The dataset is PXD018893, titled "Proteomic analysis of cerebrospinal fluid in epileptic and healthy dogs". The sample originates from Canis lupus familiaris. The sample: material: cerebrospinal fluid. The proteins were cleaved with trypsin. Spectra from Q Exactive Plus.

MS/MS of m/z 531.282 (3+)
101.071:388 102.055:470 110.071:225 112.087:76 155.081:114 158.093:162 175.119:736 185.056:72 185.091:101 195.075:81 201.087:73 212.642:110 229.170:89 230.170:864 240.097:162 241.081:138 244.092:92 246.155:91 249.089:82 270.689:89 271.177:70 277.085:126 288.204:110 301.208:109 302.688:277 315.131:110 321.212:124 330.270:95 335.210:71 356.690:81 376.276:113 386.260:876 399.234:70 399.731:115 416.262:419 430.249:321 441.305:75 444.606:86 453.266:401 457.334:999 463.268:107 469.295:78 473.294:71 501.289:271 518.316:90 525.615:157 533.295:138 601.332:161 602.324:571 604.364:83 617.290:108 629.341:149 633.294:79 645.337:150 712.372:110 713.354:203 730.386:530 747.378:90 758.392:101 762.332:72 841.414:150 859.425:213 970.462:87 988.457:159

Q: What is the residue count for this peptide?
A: Number of residues: 11.

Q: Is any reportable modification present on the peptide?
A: Yes; a TMT 6/10/11-plex tag on K2 and oxidation on M3.

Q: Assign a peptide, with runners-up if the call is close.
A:
1. VK(+229.16)M(+15.99)EEQADQIR (confidence 0.99)

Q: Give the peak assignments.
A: 101.071 [Q immonium]; 102.055 [E immonium]; 112.087 [R-NH3 immonium]; 158.093 [y1-NH3]; 175.119 [y1]; 229.170 [b2++]; 230.170 [intact tag]; 244.092 [internal DQ]; 249.089 [internal M(+15.99)E-CO]; 271.177 [y2-NH3]; 277.085 [internal M(+15.99)E]; 288.204 [y2]; 302.688 [b3++]; 315.131 [internal QAD]; 356.690 [y6-H2O++]; 399.234 [y3-NH3]; 416.262 [y3]; 457.334 [b2]; 602.324 [y5]; 604.364 [b3]; 712.372 [y6-H2O]; 713.354 [y6-NH3]; 730.386 [y6]; 841.414 [y7-H2O]; 859.425 [y7]; 970.462 [y8-H2O]; 988.457 [y8]

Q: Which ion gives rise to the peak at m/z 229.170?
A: The ion at m/z 229.170 is b2++, corresponding to the first 2 residues (VK), charge 2+.

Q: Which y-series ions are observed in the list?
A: y1, y2, y3, y5, y6, y7 and y8.